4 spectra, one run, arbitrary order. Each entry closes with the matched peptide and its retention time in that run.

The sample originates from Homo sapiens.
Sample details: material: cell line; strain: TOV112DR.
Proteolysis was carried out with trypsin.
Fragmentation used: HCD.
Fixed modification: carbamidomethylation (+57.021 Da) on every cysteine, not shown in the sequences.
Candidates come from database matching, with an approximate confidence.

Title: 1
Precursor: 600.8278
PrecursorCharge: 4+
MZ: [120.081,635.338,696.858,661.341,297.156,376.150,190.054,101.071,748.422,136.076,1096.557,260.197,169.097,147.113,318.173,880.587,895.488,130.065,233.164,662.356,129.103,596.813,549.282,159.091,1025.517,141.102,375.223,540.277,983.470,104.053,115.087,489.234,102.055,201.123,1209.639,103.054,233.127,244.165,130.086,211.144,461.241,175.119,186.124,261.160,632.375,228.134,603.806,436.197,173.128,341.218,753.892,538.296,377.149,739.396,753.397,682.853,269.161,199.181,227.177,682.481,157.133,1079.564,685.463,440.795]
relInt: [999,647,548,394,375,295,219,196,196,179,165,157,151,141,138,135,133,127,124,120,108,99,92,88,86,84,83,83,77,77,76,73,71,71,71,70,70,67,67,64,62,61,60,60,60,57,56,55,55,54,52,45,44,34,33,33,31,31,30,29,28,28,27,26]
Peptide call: PAQPALSREELEALFLPYDLK, 99%
Fragment assignments:
147.11  y1
260.20  y2
375.22  y3
635.34  y5
318.17  y5²⁺
748.42  y6
895.49  y7
169.10  b2
297.16  b3
540.28  b10²⁺
596.81  b11²⁺
661.34  b12²⁺
696.86  b13²⁺
753.40  b14²⁺
129.10  y1-H2O
130.09  y1-NH3
141.10  a2
269.16  a3
173.13  LS-CO internal
201.12  LS internal
211.14  LP internal
233.16  LF-CO internal
261.16  LF internal
376.15  PYD internal
461.24  EALF internal
489.23  LPYD internal
101.07  imm Q
102.06  imm E
120.08  imm F
136.08  imm Y
753.89  b14²⁺ iso1
Recorded at 229.6 min

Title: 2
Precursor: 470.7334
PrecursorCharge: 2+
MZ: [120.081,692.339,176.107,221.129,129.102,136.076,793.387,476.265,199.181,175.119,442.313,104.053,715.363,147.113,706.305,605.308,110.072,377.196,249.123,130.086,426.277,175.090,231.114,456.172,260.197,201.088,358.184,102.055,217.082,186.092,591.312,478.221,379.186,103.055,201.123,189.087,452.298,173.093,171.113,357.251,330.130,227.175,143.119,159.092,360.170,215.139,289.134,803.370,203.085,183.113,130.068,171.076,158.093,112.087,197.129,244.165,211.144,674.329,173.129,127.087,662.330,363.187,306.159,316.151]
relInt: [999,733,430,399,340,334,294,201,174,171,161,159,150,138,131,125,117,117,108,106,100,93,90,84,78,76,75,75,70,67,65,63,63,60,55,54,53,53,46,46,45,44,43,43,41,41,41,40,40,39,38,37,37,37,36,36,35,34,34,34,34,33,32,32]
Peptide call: FTSEVAMR, 99%
Fragment assignments:
175.12  y1
306.16  y2
377.20  y3
476.27  y4
605.31  y5
692.34  y6
793.39  y7
249.12  b2
158.09  y1-NH3
289.13  y2-NH3
360.17  y3-NH3
674.33  y6-H2O
231.11  b2-H2O
221.13  a2
143.12  VA-CO internal
171.08  TS-H2O internal
171.11  VA internal
175.09  AM-CO internal
189.09  TS internal
203.09  AM internal
217.08  SE internal
316.15  SEV internal
102.06  imm E
104.05  imm M
112.09  imm R-NH3
120.08  imm F
Recorded at 67.3 min

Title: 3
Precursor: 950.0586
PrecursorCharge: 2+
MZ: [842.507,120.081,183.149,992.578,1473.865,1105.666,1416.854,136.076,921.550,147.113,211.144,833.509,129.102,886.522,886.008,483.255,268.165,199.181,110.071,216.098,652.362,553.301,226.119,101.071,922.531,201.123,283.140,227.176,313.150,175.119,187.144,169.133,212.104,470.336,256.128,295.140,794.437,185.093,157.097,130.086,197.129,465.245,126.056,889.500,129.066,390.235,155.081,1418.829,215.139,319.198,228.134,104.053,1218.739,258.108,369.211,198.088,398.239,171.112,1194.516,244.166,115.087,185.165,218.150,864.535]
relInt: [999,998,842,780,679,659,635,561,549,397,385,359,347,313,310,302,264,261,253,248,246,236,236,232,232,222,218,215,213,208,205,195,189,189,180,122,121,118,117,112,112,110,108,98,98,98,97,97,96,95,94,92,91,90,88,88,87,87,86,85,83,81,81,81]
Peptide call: GASPIGPTLLAGLVVYATAK, 99%
Fragment assignments:
147.11  y1
218.15  y2
319.20  y3
390.24  y4
553.30  y5
652.36  y6
921.55  y9
992.58  y10
1105.67  y11
1218.74  y12
1416.85  y14
1473.87  y15
842.51  y17²⁺
886.01  y18²⁺
129.07  b2
216.10  b3
313.15  b4
483.26  b6
794.44  b9
129.10  y1-H2O
130.09  y1-NH3
201.12  y2-NH3
833.51  y17-H2O²⁺
198.09  b3-H2O
295.14  b4-H2O
465.25  b6-H2O
889.50  b10-H2O
101.07  a2
155.08  GP internal
157.10  SP-CO internal
171.11  IG internal
183.15  PI-CO internal
185.09  SP internal
187.14  TL-CO internal
197.13  TL-H2O internal
199.18  LL-CO internal
211.14  PI internal
215.14  TL internal
227.18  LL internal
256.13  ASP internal
268.17  PIG internal
369.21  ASPI internal
136.08  imm Y
Recorded at 245.1 min

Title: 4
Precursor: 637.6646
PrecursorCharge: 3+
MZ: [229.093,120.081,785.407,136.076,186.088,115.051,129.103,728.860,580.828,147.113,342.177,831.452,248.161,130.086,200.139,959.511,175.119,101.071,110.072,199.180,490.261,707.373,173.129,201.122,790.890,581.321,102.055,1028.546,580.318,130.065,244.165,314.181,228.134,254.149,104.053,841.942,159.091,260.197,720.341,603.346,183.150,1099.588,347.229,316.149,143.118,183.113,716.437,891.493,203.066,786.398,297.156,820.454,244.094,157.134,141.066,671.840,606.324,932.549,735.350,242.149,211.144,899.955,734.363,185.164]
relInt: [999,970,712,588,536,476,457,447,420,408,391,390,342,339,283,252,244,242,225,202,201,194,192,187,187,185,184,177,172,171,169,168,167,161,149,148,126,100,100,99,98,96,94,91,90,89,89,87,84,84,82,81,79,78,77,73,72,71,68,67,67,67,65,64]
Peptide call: (+43.01)-ANLLNNEAHAITMQVTK, 99%
Fragment assignments:
147.11  y1
248.16  y2
347.23  y3
606.32  y5
707.37  y6
820.45  y7
891.49  y8
1028.55  y9
1099.59  y10
671.84  y12²⁺
728.86  y13²⁺
785.41  y14²⁺
841.94  y15²⁺
115.05  b1
229.09  b2
342.18  b3
129.10  y1-H2O
130.09  y1-NH3
720.34  y13-NH3²⁺
314.18  a3
173.13  VT-CO internal
183.11  VT-H2O internal
200.14  NL-CO internal
201.12  VT internal
228.13  NL internal
244.09  NE internal
101.07  imm Q
102.06  imm E
104.05  imm M
110.07  imm H
Recorded at 194.9 min